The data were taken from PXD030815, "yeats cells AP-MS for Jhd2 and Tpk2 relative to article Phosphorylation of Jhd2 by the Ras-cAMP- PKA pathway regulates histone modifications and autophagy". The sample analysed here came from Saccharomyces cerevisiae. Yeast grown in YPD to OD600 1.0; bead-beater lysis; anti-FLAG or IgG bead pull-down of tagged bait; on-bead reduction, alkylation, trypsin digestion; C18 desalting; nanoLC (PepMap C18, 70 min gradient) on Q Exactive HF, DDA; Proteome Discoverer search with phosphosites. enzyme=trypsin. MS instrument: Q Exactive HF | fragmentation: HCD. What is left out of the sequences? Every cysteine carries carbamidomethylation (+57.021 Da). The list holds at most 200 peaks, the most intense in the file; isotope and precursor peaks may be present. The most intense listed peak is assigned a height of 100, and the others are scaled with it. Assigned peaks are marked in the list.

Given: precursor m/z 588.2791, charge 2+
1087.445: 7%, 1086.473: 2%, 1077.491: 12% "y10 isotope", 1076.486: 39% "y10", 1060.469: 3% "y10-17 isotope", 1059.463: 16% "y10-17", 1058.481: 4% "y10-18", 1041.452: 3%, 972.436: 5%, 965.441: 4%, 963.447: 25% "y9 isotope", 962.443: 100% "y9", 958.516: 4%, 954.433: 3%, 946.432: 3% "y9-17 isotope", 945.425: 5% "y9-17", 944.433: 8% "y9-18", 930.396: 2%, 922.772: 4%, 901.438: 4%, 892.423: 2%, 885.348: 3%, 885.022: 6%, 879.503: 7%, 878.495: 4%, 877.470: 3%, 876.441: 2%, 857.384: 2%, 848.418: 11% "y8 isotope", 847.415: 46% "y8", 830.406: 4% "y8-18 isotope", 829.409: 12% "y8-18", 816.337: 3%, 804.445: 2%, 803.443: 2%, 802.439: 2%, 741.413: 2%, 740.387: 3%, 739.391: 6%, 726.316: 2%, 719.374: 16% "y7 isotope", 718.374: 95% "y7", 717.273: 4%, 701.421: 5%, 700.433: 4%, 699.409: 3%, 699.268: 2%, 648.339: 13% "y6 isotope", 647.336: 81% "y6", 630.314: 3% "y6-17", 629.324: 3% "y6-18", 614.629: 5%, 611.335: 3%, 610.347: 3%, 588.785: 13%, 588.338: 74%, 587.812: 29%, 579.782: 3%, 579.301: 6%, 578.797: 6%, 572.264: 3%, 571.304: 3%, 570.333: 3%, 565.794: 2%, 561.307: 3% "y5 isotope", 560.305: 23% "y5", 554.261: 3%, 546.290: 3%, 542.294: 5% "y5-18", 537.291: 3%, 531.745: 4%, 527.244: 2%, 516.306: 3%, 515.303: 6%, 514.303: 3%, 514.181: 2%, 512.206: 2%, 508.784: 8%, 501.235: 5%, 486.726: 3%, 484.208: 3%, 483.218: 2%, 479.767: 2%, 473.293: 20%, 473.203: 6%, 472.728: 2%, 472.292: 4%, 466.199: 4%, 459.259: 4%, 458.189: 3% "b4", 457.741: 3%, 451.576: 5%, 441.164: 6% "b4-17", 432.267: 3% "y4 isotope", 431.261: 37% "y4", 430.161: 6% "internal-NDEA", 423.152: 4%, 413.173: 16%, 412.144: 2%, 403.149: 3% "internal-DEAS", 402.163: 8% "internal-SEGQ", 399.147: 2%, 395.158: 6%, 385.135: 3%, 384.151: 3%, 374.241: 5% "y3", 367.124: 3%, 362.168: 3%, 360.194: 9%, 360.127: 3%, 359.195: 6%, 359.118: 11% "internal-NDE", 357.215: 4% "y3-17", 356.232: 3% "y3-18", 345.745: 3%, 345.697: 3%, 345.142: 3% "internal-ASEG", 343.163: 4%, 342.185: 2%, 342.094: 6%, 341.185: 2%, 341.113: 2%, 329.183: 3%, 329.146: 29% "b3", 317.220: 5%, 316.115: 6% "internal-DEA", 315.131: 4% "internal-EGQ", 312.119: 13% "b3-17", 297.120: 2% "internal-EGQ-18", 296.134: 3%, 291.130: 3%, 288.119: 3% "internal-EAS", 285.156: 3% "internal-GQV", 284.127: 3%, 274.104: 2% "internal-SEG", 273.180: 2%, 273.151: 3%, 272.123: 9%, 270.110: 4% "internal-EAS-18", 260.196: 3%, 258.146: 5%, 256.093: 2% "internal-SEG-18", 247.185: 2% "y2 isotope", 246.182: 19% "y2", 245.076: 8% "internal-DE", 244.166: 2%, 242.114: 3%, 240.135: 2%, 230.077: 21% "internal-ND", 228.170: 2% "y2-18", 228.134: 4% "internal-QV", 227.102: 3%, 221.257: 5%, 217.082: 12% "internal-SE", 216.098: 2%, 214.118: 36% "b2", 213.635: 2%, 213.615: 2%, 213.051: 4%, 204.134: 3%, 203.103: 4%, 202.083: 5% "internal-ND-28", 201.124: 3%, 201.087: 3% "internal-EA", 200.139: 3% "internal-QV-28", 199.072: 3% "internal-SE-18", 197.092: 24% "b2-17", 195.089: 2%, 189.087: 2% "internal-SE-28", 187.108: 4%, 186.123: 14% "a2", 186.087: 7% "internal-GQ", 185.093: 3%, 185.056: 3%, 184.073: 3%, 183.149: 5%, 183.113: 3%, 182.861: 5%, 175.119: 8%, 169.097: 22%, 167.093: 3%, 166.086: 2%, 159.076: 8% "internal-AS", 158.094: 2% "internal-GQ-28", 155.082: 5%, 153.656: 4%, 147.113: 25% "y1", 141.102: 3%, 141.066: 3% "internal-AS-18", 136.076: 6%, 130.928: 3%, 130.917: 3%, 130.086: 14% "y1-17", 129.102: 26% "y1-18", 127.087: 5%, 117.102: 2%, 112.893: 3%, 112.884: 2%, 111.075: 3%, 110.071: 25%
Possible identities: {"VNDEASEGQVK": "firm"}
Chemical formula: C47H78N14O21
Theoretical neutral mass: 1174.5466 Da
Error: -2.5 ppm
Intensity explained: 59%
From protein: Trehalose synthase complex regulatory subunit TSL1 (TSL1, P38427)
Protein's organism: Saccharomyces cerevisiae
Neutral mass: 1174.544 Da
Specificity: one end was not made by the enzyme